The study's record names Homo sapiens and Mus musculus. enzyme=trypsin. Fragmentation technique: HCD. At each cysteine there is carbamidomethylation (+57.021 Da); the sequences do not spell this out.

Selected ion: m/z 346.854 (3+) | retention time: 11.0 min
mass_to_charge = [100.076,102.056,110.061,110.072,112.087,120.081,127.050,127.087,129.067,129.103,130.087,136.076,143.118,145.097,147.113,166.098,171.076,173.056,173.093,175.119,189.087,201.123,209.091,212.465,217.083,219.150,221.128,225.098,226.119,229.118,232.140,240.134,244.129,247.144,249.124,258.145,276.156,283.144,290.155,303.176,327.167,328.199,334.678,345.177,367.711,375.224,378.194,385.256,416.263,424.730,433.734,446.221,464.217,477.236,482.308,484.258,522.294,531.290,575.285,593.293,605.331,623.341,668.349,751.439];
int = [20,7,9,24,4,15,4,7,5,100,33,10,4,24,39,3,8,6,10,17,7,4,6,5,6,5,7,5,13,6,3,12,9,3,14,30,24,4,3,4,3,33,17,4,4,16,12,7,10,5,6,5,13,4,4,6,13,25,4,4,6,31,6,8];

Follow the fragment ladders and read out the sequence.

The neutral mass is 1037.540 Da for the 3+ precursor at m/z 346.854.

y ions read from the C-terminal end; the starting point is water plus a proton (19.018):
y1 147.113: +128.095 = K
y2 276.156: +129.043 = E
y3 375.224: +99.068 = V
y4 522.294: +147.070 = F
y5 623.341: +101.047 = T
y6 751.439: +128.098 = K
Mass difference, last y ion to MH+: 287.11 = possibly T + W (order not shown)

Reading, N- to C-terminus: <gap 287.11>KTFVEK (unresolved stretches are given as masses).

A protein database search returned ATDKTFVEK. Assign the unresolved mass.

ATD weighs 287.112, for the gap of 287.11.
Whole peptide: calculated 1037.539 Da, measured 1037.540.

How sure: confident, 99%
Matched peaks:
| m/z | ion |
|---|---|
| 147.11 | y1+ |
| 276.16 | y2+ |
| 375.22 | y3+ |
| 522.29 | y4+ |
| 623.34 | y5+ |
| 751.44 | y6+ |
| 433.73 | y7++ |
| 484.26 | y8++ |
| 173.09 | b2+ |
| 129.10 | y1-H2O+ |
| 130.09 | y1-NH3+ |
| 258.15 | y2-H2O+ |
| 605.33 | y5-H2O+ |
| 367.71 | y6-NH3++ |
| 424.73 | y7-H2O++ |
| 145.10 | a2+ |
| 327.17 | int TDK-H2O |
| 345.18 | int TDK |
| 477.24 | int TFVE |
| 102.06 | imm E |
| 120.08 | imm F |